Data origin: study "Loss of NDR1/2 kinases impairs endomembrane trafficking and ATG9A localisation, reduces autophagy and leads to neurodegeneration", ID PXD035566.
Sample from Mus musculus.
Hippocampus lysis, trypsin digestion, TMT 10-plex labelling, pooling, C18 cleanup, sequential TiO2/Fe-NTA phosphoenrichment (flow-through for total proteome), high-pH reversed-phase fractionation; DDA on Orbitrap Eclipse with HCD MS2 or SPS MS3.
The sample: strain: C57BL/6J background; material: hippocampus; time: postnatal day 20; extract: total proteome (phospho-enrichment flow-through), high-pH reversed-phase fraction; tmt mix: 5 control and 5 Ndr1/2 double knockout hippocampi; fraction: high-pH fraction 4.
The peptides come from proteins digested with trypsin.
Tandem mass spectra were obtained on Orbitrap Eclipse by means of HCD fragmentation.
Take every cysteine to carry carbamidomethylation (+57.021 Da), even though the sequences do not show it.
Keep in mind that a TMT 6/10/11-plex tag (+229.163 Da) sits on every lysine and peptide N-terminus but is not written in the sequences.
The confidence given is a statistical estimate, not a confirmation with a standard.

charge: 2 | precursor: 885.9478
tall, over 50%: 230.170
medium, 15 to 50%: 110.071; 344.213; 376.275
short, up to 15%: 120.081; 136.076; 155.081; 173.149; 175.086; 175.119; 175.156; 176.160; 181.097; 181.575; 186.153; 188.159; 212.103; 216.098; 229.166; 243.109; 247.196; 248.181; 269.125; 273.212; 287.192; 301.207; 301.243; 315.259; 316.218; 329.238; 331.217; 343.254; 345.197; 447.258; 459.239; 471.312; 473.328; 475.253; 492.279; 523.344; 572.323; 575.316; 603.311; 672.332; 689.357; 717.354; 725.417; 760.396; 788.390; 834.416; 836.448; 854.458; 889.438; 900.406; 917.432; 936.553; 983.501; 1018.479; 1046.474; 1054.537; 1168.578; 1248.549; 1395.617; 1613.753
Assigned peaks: y1 +K at 376.28; y2 +F at 523.34; y3 +W[+15.9949] at 725.42; y4 +E at 854.46; y5 +E at 983.50; y6 +A at 1054.54; y7 +N at 1168.58; b1 +N at 344.21; b2 +M at 475.25; b3 +Q at 603.31; b4 +N at 717.35; b5 +A at 788.39; b6 +E at 917.43; b7 +E at 1046.47; b8 +W[+15.9949] at 1248.55; b9 +F at 1395.62; y4-H2O at 836.45; b6-NH3 at 900.41; a1 at 316.22; a2 at 447.26; a3 at 575.32; a4 at 689.36; a5 at 760.40; a6 at 889.44; a7 at 1018.48; imm. F at 120.08; tag ion at 230.17
Top hit: NMQNAEEW[+15.9949]FK (prob. 90%)
Calculated mass: 1769.8813 Da | Precursor mass error: -0.1 ppm | Bond coverage: 9 of 9 | Protein match: Neurofilament light polypeptide (Nefl, P08551) | Residues: 273-282 | Protein's organism: Mus musculus